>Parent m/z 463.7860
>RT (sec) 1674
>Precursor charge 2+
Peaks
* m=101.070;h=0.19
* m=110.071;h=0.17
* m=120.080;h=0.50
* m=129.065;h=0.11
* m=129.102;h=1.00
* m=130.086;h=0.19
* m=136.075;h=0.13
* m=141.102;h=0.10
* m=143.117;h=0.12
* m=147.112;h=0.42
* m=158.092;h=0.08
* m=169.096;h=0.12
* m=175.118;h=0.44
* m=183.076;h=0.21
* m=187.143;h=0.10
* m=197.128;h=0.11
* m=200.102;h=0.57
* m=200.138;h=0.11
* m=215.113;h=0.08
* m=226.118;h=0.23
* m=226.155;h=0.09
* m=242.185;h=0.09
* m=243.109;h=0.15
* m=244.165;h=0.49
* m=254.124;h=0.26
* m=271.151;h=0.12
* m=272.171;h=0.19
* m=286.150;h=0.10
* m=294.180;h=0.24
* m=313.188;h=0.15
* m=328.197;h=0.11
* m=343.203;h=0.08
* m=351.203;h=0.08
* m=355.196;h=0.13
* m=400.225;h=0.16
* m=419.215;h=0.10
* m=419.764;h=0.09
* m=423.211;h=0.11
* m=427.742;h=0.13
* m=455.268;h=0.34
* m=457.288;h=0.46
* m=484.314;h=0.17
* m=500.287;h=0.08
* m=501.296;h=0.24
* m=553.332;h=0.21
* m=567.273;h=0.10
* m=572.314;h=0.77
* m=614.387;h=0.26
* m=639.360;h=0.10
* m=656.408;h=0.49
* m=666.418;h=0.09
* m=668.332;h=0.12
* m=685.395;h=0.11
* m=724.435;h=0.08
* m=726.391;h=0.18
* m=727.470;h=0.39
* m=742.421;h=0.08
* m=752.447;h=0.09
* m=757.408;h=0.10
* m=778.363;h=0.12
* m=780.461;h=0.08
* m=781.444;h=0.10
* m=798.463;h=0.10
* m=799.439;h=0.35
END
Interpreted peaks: y1 at 147.11, y2 at 244.17, y5 at 572.31, y6 at 685.40, y6 2+ at 343.20, y7 at 798.46, b2 at 242.19, b7 at 780.46, y1-H2O at 129.10, y1-NH3 at 130.09, y7-NH3 at 781.44, b4-H2O 2+ at 226.16, p-NH3 2+ at 455.27
What it could be:
- KILNVDPK (probable)
Mods: none; Molecular formula: C42H75N11O12; Calculated mass: 925.5597 Da; Mass error: -2.4 ppm; Matched intensity: 30%; Bond coverage: 5 of 7; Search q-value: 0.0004; From protein: Cilia- and flagella-associated protein 299 (CFAP299, Q6V702); Organism: Homo sapiens; Measured neutral mass: 925.557 Da; Stretches of unproven order: N4-D6

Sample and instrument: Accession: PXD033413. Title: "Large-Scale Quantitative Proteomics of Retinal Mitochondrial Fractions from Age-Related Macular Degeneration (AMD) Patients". Sample origin: Homo sapiens. Protease used: trypsin. Acquisition instrument: Orbitrap Fusion Lumos.